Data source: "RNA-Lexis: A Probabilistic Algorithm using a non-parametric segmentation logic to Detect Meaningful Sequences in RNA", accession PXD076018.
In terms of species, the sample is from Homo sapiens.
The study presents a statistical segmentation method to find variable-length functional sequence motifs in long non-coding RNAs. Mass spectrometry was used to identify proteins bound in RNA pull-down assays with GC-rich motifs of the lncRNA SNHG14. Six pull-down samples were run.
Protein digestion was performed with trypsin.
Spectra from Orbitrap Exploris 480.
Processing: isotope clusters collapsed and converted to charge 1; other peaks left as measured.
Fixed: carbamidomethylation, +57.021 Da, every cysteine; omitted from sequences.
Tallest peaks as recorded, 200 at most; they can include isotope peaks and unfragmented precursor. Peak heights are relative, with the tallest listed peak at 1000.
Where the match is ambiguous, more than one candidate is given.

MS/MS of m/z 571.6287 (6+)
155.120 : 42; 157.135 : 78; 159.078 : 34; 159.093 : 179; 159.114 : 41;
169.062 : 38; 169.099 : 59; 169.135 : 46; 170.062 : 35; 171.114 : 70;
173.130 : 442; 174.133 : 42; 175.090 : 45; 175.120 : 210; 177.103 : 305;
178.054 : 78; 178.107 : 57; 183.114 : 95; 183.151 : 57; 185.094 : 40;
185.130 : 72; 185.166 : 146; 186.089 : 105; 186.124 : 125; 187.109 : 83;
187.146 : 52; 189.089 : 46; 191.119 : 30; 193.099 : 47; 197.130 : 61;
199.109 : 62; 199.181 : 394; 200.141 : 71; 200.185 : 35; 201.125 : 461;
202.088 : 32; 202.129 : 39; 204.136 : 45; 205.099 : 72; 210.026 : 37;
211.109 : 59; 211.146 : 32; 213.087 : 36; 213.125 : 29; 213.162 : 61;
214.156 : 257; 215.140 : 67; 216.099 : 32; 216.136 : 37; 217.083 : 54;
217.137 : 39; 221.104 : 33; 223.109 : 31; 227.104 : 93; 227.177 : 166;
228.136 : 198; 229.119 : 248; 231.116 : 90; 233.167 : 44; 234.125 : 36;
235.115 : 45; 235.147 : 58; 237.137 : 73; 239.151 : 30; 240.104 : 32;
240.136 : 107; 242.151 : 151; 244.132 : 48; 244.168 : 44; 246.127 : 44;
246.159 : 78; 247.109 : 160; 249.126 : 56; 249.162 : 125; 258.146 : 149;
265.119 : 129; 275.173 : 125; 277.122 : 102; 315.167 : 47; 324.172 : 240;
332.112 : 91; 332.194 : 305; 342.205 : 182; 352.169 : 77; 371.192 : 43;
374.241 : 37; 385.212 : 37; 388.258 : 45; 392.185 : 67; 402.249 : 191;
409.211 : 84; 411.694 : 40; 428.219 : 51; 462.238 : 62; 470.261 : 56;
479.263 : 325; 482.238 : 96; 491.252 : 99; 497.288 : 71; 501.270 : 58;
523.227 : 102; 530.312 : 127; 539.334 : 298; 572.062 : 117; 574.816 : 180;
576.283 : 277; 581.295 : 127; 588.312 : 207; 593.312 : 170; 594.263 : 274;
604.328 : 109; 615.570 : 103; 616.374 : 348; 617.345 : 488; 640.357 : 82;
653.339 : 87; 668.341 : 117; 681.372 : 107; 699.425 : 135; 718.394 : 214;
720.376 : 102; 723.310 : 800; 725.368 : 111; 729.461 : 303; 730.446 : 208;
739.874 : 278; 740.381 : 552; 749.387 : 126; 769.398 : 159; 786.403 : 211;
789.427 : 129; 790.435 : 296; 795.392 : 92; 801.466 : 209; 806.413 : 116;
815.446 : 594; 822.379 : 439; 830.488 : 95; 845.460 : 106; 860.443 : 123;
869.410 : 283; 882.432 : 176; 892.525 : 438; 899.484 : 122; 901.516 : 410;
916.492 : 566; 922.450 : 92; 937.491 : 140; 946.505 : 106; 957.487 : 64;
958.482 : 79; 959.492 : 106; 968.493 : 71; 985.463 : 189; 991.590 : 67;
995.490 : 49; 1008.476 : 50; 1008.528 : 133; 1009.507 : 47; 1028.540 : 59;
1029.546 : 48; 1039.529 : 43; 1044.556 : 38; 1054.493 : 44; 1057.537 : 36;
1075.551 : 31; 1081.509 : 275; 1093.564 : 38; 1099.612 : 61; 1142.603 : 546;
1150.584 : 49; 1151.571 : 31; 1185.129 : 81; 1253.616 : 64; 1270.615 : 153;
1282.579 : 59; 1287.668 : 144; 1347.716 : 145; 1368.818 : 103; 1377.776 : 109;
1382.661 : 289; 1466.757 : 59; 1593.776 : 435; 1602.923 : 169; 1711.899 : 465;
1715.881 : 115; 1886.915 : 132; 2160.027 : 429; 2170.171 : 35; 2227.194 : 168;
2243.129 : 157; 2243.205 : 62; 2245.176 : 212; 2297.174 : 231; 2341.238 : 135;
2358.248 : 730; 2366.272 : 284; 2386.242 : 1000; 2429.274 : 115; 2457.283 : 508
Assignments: no assignments
Putative peptide: unassigned